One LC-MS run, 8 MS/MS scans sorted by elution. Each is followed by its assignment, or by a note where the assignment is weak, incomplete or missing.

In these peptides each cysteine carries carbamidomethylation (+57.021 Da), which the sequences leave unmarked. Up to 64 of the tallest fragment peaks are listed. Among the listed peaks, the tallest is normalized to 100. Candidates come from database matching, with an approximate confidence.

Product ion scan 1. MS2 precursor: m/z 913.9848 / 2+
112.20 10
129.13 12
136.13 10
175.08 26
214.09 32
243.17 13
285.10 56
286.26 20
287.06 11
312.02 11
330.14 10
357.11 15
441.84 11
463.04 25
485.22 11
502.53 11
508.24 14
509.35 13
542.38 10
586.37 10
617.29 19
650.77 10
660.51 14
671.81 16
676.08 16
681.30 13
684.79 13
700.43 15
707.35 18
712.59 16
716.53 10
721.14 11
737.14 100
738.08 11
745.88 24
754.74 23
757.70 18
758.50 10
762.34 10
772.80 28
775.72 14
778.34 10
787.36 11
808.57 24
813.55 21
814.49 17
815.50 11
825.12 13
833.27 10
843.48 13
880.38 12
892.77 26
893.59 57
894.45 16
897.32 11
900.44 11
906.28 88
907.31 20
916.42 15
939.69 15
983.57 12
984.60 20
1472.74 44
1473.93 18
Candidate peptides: unassigned

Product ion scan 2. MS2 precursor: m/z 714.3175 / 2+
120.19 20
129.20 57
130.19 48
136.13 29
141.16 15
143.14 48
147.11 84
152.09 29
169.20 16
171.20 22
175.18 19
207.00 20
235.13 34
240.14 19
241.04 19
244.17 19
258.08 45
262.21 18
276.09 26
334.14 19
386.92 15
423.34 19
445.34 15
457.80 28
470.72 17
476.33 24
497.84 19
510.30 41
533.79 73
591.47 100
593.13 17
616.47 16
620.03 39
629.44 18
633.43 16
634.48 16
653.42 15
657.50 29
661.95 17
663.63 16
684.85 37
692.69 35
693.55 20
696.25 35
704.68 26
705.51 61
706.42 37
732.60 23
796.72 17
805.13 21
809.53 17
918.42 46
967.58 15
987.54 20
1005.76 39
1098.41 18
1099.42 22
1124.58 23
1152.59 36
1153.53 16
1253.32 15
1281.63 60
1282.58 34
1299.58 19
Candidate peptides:
* MDDDRVWSFEK [99%]
Error: +1.2 ppm
Share of listed intensity explained: 43%
Cleavages seen: 9 of 10
Annotated peaks: 147.11 -> y1; 276.09 -> y2; 423.34 -> y3; 510.30 -> y4; 696.25 -> y5; 476.33 -> y7(2+); 533.79 -> y8(2+); 591.47 -> y9(2+); 633.43 -> b5; 918.42 -> b7; 1152.59 -> b9; 1281.63 -> b10; 129.20 -> y1-H2O; 987.54 -> b8-H2O; 334.14 -> a3; 705.51 -> precursor-H2O(2+); 120.19 -> imm(F); 1153.53 -> b9 M+1; 1282.58 -> b10 M+1

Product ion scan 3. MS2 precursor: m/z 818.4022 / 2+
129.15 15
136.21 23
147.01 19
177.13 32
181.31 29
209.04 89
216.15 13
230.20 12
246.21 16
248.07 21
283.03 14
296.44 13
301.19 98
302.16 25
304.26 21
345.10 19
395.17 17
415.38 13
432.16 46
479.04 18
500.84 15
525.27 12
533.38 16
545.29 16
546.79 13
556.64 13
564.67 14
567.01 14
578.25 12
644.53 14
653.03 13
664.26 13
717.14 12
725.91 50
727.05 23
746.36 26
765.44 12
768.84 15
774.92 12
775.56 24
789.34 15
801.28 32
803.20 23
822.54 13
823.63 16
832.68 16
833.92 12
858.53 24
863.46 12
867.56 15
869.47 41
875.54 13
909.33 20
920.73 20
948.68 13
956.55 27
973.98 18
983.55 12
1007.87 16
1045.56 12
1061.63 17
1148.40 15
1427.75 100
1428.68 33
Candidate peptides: not identified

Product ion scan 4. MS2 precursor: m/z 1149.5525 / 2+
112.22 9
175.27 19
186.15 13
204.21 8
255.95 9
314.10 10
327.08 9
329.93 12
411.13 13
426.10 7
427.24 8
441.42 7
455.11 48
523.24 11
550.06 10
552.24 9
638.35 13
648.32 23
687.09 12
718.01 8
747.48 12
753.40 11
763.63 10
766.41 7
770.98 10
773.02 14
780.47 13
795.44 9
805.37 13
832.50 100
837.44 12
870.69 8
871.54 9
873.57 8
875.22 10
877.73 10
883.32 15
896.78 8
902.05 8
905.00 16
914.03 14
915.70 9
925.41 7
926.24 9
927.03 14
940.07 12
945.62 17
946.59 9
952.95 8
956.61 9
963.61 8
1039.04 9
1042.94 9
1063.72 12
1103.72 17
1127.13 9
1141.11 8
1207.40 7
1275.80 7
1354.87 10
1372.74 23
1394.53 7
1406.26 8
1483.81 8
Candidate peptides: no peptide assigned

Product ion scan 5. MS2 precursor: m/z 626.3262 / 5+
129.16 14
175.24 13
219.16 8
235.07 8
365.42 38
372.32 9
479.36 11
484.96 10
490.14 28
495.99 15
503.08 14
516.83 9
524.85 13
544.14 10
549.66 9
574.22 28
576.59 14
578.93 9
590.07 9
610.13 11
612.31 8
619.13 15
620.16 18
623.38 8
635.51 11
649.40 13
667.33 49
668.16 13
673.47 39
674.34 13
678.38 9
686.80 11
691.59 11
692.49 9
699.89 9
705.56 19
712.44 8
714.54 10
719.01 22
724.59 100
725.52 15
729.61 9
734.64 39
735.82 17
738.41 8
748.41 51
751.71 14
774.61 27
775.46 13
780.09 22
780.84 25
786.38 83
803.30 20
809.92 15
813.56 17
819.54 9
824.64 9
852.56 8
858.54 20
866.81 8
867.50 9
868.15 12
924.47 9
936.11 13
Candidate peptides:
* KVDCAVVNAGDGAHEHPTQALLDALTIRR [98%]
Error: -1.5 ppm
Share of listed intensity explained: 48%
Cleavages seen: 13 of 28
Annotated peaks: 175.24 -> y1; 729.61 -> y6; 365.42 -> y6(2+); 635.51 -> y11(2+); 734.64 -> y13(2+); 803.30 -> y14(2+); 867.50 -> y15(2+); 936.11 -> y16(2+); 667.33 -> y18(3+); 748.41 -> y21(3+); 786.38 -> y22(3+); 503.08 -> b4; 574.22 -> b5; 673.47 -> b6; 712.44 -> y6-NH3; 479.36 -> b9(2+) or y8(2+); 724.59 -> y20(3+) or b21(3+); 674.34 -> b6 M+1

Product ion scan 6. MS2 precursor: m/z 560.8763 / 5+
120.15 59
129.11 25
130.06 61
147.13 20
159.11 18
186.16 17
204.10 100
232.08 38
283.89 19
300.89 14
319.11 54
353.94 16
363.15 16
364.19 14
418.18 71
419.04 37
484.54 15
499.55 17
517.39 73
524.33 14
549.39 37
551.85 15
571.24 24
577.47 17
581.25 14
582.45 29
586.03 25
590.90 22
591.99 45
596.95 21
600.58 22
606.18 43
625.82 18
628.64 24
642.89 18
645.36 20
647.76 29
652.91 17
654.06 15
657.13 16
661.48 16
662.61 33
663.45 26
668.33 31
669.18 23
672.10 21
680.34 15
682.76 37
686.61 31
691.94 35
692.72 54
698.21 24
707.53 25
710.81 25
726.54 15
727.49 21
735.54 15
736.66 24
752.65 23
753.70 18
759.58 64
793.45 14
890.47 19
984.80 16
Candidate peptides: unassigned

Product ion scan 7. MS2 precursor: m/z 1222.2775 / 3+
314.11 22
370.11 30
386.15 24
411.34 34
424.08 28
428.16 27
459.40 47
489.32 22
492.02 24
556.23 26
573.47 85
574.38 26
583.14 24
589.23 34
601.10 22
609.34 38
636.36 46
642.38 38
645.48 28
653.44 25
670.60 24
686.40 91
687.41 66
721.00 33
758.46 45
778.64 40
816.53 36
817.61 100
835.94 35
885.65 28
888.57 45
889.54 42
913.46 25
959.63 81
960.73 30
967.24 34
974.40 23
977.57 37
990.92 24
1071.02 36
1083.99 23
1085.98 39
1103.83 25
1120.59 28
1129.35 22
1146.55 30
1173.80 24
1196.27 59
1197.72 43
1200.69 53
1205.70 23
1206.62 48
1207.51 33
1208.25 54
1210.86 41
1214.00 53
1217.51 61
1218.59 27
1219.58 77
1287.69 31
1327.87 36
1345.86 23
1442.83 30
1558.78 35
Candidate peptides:
* TVTLNAASFSALGADATSAANTAVNGDDVAAMINAQLK [90%]
Error: +1.5 ppm
Share of listed intensity explained: 30%
Cleavages seen: 11 of 37
Annotated peaks: 459.40 -> y4; 573.47 -> y5; 686.40 -> y6; 817.61 -> y7; 888.57 -> y8; 959.63 -> y9; 1173.80 -> y11; 1345.86 -> y13; 1558.78 -> y15; 758.46 -> b8; 1103.83 -> b24(2+); 1442.83 -> y14-NH3; 653.44 -> b7-H2O; 1205.70 -> a13; 574.38 -> y5 M+1; 960.73 -> y9 M+1

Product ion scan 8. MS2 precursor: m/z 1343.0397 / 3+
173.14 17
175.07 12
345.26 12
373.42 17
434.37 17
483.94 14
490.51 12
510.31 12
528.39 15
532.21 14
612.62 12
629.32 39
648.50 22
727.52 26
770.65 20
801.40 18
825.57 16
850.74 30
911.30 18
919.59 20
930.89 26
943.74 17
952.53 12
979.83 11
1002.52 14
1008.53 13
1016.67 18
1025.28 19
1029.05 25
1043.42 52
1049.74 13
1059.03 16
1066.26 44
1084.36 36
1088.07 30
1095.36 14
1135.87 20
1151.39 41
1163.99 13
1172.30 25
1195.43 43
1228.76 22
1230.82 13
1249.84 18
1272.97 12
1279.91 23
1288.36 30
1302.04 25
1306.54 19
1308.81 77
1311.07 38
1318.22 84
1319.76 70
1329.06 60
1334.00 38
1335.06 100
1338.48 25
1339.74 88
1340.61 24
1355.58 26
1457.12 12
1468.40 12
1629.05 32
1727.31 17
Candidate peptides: unidentified

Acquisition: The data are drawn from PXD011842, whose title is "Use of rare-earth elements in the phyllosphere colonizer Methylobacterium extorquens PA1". The sample under study is from Methylorubrum extorquens PA1. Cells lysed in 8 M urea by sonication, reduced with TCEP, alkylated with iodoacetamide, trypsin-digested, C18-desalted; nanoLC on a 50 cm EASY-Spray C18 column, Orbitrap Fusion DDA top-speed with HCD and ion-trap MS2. Recorded for this sample: strain: PA1; material: bacterial cells. The proteins were cleaved with trypsin. Instrument: Orbitrap Fusion, HCD. Fragment masses are of low resolution, good to about 0.5 m/z.